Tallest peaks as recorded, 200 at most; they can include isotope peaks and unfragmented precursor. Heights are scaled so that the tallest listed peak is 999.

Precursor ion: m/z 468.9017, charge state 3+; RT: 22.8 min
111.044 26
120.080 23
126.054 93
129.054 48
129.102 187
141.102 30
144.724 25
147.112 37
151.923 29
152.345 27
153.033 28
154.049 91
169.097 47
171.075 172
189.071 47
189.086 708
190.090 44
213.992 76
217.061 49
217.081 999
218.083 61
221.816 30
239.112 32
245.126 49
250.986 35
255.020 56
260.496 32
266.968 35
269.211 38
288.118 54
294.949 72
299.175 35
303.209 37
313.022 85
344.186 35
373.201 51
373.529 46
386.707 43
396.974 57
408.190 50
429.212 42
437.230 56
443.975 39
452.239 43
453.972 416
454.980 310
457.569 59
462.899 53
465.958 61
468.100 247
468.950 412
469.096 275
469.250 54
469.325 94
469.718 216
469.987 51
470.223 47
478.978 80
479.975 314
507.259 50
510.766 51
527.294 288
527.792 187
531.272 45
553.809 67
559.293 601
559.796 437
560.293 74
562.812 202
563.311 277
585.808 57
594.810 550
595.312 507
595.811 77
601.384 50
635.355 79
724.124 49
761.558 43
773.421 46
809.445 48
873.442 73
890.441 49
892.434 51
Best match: SEAPFTHKVNM[+15.9949]K (confidence 99%)
Modified residues: oxidation on M11
Precursor mass error: -2.5 ppm
Explained intensity: 56%
Bond coverage: 9 of 11
Protein match: Nexilin (NEXN, Q0ZGT2)
Protein positions: 503-514
Observed mass: 1403.683 Da
Order not fixed by the main ion series: S1-E2, N10-M11
Peak labels:
- 120.080: imm. F
- 129.102: y1-H2O
- 141.102: AP-CO internal
- 147.112: y1
- 169.097: AP internal
- 189.086: a2
- 190.090: a2 13C
- 217.081: b2
- 218.083: b2 13C
- 239.112: TH internal
- 245.126: PF internal
- 288.118: b3
- 386.707: y6(2+)
- 408.190: y3
- 437.230: y7(2+)
- 462.899: precursor-H2O(3+)
- 507.259: y4
- 510.766: y8(2+)
- 527.294: y9-CH4SO(2+)
- 527.792: y9-CH4SO(2+) 13C
- 559.293: y9(2+)
- 559.796: y9(2+) 13C
- 560.293: y9(2+) 13C2
- 562.812: y10-CH4SO(2+)
- 563.311: y10-CH4SO(2+) 13C
- 585.808: y10-H2O(2+)
- 594.810: y10(2+)
- 595.312: y10(2+) 13C
- 595.811: y10(2+) 13C2
- 635.355: y5

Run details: Sample: Homo sapiens. Digestion of the proteins employed trypsin. MS/MS fragmentation: HCD.